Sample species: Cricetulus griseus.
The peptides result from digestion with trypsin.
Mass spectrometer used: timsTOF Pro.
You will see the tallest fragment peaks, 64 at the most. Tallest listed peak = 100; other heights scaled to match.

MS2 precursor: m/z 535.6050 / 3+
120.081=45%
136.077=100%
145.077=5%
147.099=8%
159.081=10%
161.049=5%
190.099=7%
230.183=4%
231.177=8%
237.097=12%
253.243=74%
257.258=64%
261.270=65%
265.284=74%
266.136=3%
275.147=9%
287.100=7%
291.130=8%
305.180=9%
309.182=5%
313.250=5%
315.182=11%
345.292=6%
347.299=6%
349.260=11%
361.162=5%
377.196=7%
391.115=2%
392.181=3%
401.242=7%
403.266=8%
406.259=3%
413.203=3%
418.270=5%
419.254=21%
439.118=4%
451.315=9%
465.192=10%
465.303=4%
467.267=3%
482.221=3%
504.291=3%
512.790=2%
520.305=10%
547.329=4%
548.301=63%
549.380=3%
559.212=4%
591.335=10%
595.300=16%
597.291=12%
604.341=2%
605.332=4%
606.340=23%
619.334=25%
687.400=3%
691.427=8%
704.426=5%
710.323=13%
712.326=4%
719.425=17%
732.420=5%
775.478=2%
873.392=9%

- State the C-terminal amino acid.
  Arginine (R).

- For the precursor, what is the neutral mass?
  Subtract 1.00728 from the m/z and multiply the result by 3: 1603.793 Da.

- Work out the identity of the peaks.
  y_3 +C(cam)FR = 482.221, y_4 +I = 595.300, y_5 +D = 710.323, y_6 +Y = 873.392, b_1 +(tmtpro)-N = 419.254, b_2 +E = 548.301, b_3 +A = 619.334, b_4 +L = 732.420, y_3-NH3 = 465.192, a_2 = 520.305, a_3 = 591.335, a_4 = 704.426, internal-LYD = 392.181, immonium F = 120.081, immonium Y = 136.077

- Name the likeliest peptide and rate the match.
  (tmtpro)-NEALYDIC(cam)FR (99%)